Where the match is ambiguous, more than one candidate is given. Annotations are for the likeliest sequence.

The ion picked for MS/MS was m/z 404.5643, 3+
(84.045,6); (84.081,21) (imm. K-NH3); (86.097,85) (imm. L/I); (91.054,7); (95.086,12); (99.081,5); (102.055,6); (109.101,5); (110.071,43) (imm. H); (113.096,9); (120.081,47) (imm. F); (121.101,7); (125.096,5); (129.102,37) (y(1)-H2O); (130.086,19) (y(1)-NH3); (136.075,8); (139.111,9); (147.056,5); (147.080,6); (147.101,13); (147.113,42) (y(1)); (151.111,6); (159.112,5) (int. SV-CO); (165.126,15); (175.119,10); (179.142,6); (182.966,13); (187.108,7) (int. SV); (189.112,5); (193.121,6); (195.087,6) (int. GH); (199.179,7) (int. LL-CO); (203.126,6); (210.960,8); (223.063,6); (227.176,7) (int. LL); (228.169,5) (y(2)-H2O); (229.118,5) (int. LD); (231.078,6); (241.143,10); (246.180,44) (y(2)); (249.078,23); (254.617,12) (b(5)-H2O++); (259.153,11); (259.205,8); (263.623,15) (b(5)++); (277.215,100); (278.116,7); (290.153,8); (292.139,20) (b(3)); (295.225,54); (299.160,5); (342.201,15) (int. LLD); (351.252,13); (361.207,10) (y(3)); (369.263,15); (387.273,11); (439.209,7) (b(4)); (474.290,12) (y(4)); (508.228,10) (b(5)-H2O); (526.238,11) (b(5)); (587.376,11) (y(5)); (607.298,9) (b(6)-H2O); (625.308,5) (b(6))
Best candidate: PGHFSVLLDVK (confidence 99%)
Modifications: none
Chemical formula: C57H90N14O15
Calculated mass: 1210.6710 Da
Mass error: +0.1 ppm
Share of listed intensity explained: 53%
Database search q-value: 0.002
Peptide ends: one end was not made by the enzyme
Stretches of unproven order: P1-H3

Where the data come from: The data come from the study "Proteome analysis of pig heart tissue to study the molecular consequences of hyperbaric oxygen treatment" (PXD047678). The specimen is from Sus scrofa domesticus. Sample conditions: material: heart tissue (left ventricle); treatment: control (normobaric ventilation); extract: Triton X-100 insoluble pellet (myofilaments). Digestion of the proteins employed trypsin. These are HCD spectra acquired on Q Exactive.